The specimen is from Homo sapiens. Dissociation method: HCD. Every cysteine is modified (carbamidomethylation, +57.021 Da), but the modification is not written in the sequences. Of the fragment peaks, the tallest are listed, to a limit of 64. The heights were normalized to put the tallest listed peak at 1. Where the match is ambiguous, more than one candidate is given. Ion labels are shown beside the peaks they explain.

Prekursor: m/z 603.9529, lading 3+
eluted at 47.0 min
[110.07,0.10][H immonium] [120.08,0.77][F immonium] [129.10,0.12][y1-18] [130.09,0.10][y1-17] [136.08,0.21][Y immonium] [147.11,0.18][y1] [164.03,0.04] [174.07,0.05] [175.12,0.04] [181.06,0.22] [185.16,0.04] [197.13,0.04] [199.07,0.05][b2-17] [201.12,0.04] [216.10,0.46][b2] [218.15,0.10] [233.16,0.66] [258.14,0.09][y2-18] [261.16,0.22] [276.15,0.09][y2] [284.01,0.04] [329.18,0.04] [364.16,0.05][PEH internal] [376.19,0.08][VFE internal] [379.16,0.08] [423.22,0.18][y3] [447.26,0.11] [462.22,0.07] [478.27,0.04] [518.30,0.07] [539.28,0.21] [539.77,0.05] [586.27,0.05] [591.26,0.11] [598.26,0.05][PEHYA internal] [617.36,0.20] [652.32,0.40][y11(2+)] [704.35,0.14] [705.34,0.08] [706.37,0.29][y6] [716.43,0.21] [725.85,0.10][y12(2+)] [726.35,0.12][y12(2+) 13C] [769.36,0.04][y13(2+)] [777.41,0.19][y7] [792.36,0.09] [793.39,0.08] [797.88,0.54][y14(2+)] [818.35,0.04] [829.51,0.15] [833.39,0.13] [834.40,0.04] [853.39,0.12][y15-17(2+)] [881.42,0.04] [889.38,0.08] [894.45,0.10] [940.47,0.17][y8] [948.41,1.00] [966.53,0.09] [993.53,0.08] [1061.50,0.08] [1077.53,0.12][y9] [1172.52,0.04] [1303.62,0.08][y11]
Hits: {"SQGSFPEHYAPSVFEK": "99%"}
Modifications: none; Monoisotopic mass: 1808.8370 Da; Precursor error: -0.1 ppm; Intensity explained: 48%; Protein match: Rho-related GTP-binding protein RhoF (RHOF, Q9HBH0); Location: 40-55; Residues whose order the peaks leave open: S1-Q2, P6-E7, P11-V13